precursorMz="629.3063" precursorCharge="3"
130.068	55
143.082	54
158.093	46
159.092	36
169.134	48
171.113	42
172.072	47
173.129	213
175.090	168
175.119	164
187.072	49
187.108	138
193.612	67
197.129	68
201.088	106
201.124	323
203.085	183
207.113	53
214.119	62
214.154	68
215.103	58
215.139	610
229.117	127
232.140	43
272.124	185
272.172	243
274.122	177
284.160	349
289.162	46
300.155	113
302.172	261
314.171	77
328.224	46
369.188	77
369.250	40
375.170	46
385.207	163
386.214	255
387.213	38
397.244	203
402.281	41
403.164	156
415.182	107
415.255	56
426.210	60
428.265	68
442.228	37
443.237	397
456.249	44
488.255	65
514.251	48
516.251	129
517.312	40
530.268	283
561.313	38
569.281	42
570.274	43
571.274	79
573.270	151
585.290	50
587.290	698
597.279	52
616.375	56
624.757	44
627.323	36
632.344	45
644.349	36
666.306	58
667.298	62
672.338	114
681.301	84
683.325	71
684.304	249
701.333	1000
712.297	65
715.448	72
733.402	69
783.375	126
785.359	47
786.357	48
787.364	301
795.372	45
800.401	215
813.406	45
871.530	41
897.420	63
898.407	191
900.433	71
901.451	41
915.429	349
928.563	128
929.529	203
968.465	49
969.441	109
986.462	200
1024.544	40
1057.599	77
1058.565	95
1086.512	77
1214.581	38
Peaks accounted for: 175.12 (y(1)); 232.14 (y(2)); 289.16 (y(3)); 386.21 (y(4)); 193.61 (y(4)²⁺); 443.24 (y(5)); 530.27 (y(6)); 587.29 (y(7)); 701.33 (y(8)); 800.40 (y(9)); 915.43 (y(10)); 986.46 (y(11)); 1214.58 (y(13)); 203.09 (b(2)); 274.12 (b(3)); 403.16 (b(4)); 516.25 (b(5)); 573.27 (b(6)); 672.34 (b(7)); 787.36 (b(8)); 1086.51 (b(11)); 158.09 (y(1)-NH3); 369.19 (y(4)-NH3); 426.21 (y(5)-NH3); 569.28 (y(7)-H2O); 683.33 (y(8)-H2O); 684.30 (y(8)-NH3); 783.38 (y(9)-NH3); 897.42 (y(10)-H2O); 898.41 (y(10)-NH3); 969.44 (y(11)-NH3); 175.09 (a(2)); 375.17 (a(4)); 488.26 (a(5)); 143.08 (int(AA)); 171.11 (int(LG)); 172.07 (int(NG)); 187.07 (int(AD)); 187.11 (int(VD-CO)); 201.09 (int(AE)); 201.12 (int(DL-CO)); 214.12 (int(VN)); 215.10 (int(VD)); 229.12 (int(DL)); 272.12 (int(AAE)); 300.16 (int(ELG)); 314.17 (int(AEL)); 385.21 (int(AAEL)); 415.18 (int(DLAD))
Suggested sequence: MAAELGVDLADVNGSGPGGR (99%)
Molecular formula: C77H128N24O29S
Theoretical neutral mass: 1884.9000 Da
Intensity explained: 64%
Cleavages seen: 18 of 19
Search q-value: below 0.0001
Protein match: Dihydrolipoamide acetyltransferase component of pyruvate dehydrogenase complex (sucB, Q0RFF3)
Residues: 181-200
Observed mass: 1884.897 Da
Order not shown by the fragments: M1-A2

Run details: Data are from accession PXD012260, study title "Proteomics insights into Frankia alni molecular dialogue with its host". Species of origin: Frankia alni ACN14a. Proteins briefly run into SDS-PAGE, excised as a single band, trypsin-digested; peptides analysed by nanoLC-MS/MS on a Q Exactive HF. Experimental condition: strain: ACN14a. Proteins were digested with trypsin.